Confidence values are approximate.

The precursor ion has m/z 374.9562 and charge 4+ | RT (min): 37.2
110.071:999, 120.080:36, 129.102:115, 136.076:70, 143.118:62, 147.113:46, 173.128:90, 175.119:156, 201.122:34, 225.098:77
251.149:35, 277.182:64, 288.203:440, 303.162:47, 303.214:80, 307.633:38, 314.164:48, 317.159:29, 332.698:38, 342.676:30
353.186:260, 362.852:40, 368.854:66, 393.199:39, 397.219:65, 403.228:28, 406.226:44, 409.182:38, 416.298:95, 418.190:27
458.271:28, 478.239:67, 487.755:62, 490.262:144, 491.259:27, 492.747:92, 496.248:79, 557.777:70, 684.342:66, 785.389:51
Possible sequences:
* VAVIHQTKEEQSK - 0.60
Fragment assignments:
110.07 immonium H
129.10 y1-H2O
143.12 a2
147.11 y1
557.78 y9 2+
Looks chimeric with: HSLTGHSDIR (3+), giving y1 175.12, b2 225.10, y2 288.20, y3 403.23, y4 490.26, b5 496.25, y6 684.34, y7 785.39

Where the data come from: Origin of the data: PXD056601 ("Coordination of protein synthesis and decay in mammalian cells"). Organism: Mus musculus. Enzymatic digestion was performed using trypsin. Acquisition: HCD on Orbitrap Exploris 480.